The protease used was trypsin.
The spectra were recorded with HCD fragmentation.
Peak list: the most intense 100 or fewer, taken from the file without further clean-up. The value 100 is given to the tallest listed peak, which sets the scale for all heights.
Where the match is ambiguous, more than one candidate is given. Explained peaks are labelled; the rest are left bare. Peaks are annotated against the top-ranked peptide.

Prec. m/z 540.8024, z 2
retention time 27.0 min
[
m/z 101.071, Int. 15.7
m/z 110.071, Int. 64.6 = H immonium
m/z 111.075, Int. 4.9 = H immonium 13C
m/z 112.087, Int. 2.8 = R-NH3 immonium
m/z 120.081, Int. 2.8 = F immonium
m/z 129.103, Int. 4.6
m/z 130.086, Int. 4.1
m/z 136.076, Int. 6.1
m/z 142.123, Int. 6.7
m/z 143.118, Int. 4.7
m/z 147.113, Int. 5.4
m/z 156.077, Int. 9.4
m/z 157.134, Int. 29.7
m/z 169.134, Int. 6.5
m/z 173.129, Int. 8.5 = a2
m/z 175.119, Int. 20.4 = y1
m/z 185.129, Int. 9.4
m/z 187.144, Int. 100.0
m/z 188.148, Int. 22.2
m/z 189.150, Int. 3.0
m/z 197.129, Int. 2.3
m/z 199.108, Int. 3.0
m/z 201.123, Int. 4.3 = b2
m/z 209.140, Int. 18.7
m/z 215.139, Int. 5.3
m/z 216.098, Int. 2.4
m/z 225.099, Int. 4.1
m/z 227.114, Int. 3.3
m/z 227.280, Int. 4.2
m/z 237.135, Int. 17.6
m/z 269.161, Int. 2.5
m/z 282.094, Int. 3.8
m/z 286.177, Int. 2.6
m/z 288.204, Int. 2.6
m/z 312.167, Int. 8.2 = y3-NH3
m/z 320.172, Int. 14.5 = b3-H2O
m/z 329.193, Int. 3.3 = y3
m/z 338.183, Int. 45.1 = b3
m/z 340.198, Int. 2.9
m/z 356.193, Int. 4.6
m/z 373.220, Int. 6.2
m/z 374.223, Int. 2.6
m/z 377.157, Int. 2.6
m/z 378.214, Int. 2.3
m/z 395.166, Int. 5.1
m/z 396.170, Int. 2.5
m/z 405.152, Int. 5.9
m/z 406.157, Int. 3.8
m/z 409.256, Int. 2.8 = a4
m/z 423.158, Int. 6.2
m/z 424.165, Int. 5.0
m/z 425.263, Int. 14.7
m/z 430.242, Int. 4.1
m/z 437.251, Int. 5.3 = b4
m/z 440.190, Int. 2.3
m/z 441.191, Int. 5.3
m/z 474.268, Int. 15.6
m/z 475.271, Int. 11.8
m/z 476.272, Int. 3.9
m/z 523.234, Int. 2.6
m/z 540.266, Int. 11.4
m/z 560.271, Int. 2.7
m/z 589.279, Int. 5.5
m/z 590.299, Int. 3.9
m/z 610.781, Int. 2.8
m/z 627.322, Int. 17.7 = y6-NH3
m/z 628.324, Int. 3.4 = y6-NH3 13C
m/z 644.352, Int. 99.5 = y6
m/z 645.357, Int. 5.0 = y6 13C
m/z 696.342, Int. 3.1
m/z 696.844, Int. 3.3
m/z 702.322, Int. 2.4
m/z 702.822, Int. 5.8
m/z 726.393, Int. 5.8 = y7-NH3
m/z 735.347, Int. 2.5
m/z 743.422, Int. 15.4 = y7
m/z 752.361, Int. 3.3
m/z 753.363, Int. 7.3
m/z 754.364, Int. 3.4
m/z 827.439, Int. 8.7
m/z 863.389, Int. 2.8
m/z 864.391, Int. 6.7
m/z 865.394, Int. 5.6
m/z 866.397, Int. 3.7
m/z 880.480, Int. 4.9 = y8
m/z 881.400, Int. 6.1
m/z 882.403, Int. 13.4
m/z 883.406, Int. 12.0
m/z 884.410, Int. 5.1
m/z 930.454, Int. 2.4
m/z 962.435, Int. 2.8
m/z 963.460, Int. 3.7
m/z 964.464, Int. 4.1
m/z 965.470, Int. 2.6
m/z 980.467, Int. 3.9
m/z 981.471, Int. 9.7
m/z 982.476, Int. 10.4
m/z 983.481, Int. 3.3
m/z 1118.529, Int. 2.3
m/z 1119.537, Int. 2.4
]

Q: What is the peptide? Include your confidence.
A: SIHVPFAPGR
Confidence in the match: 0.99

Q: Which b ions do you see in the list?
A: b2, b3 and b4.

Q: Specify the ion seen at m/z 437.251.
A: m/z 437.251 is labelled b4, which refers to the first 4 residues (SIHV), charge 1+.

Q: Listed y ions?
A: y1, y3, y6, y7 and y8.

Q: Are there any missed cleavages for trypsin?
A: None were missed.